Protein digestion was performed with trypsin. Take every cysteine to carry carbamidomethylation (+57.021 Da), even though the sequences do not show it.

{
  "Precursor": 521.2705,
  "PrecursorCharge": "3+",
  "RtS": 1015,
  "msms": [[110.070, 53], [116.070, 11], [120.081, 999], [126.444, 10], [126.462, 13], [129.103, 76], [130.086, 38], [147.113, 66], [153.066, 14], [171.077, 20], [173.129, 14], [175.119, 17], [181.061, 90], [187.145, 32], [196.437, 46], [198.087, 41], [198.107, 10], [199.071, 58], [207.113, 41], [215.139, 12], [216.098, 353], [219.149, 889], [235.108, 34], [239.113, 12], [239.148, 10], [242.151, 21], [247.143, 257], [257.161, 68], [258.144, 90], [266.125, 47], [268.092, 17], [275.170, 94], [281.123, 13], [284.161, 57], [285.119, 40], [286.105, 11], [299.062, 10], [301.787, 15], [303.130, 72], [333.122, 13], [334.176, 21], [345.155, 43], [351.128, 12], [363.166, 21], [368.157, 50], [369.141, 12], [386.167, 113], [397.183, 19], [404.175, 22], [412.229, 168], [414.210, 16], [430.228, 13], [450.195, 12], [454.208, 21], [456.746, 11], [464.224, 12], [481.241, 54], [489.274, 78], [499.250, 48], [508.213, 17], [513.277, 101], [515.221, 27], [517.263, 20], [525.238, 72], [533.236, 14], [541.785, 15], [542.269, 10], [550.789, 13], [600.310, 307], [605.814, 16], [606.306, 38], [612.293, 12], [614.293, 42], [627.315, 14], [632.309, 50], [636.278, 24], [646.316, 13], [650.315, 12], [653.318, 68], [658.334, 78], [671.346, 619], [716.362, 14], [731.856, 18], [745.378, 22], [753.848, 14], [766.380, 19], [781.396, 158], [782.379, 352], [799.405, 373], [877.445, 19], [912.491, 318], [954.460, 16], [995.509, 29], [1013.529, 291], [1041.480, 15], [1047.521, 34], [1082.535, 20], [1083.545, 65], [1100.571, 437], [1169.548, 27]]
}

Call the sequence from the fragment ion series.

The uncharged mass of the precursor at m/z 521.2705 (3+) is 1560.790 Da.

We read the y series from the C-terminus, starting from water plus a proton (19.018):
y1 147.113: +128.095 = K
y2 275.170: +128.057 = Q
y3 412.229: +137.059 = H
y4 513.277: +101.048 = T
y5 600.310: +87.033 = S
y6 671.346: +71.036 = A
y7 799.405: +128.059 = Q
y8 912.491: +113.086 = L/I
y9 1013.529: +101.038 = T
y10 1100.571: +87.042 = S
Final y -> MH+: 461.23 = a gap (residues unknown)

b series, reading in from the N-terminus, initial value a proton (1.007):
b2 247.143: +246.136 = possibly F + V (order not shown)
b3 334.176: +87.033 = S
b 650.315: +316.139 = possibly C(+57.02) + R (order not shown)

Joining the ladders at b 334.176 and y 1100.571: 128.06 = Q

Putting the steps together: [246.136 Da]SQSTLQASTHQK. This is not a full sequence. L is written for L/I.

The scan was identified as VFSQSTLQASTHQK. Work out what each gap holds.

246.136 = VF (calculated 246.137)
Calculated mass 1560.790 Da; observed 1560.790 Da.

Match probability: 0.99
Labelled peaks: 110.070 [imm H], 120.081 [imm F], 129.103 [y1-H2O], 130.086 [y1-NH3], 147.113 [y1], 187.145 [internal TL-CO], 198.087 [internal SQ-H2O], 198.107 [y3-NH3++], 207.113 [internal FS-CO], 215.139 [internal TL], 216.098 [internal SQ], 219.149 [a2], 235.108 [internal FS], 239.113 [internal TH], 242.151 [internal LQ], 247.143 [b2], 257.161 [y2-H2O], 258.144 [y2-NH3], 266.125 [internal HQ], 275.170 [y2], 285.119 [internal SQS-H2O], 303.130 [internal SQS], 334.176 [b3], 345.155 [internal FSQ-H2O], 363.166 [internal FSQ], 397.183 [internal ASTH], 404.175 [internal SQST], 412.229 [y3], 430.228 [internal QSTL], 450.195 [internal FSQS], 456.746 [y8++], 513.277 [y4], 541.785 [y10-H2O++], 542.269 [y10-NH3++], 550.789 [y10++], 600.310 [y5], 605.814 [y11-H2O++], 606.306 [y11-NH3++], 632.309 [b6-H2O], 650.315 [b6], 658.334 [y12++], 671.346 [y6], 731.856 [y13++], 745.378 [b7-H2O], 781.396 [y7-H2O], 782.379 [y7-NH3], 799.405 [y7], 912.491 [y8], 1013.529 [y9], 1083.545 [y10-NH3], 1100.571 [y10]